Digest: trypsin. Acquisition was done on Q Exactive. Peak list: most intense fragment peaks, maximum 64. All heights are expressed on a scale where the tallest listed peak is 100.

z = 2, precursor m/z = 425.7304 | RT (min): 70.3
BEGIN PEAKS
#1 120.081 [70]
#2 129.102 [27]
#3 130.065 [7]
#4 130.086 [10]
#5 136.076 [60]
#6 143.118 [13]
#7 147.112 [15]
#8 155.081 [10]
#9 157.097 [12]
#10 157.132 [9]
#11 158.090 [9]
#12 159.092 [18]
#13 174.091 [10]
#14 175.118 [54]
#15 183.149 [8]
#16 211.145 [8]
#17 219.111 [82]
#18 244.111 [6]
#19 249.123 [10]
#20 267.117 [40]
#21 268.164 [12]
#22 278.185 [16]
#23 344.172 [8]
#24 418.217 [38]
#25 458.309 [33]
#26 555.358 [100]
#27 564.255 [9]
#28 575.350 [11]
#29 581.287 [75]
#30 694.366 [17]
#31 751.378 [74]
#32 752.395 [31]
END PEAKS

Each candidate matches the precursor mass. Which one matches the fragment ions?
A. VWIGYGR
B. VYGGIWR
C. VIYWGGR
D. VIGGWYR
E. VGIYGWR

Result: E, VGIYGWR. Totals of matched b and y ions: 2 for A, 2 for B, 2 for C, 3 for D and 6 for E.

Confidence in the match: secure, 99%
Marked peaks: 129.102 = a2; 136.076 = imm. Y; 157.097 = b2; 158.090 = y1-NH3; 159.092 = imm. W; 175.118 = y1; 344.172 = y2-NH3; 418.217 = y3; 564.255 = y4-NH3; 581.287 = y4; 694.366 = y5; 751.378 = y6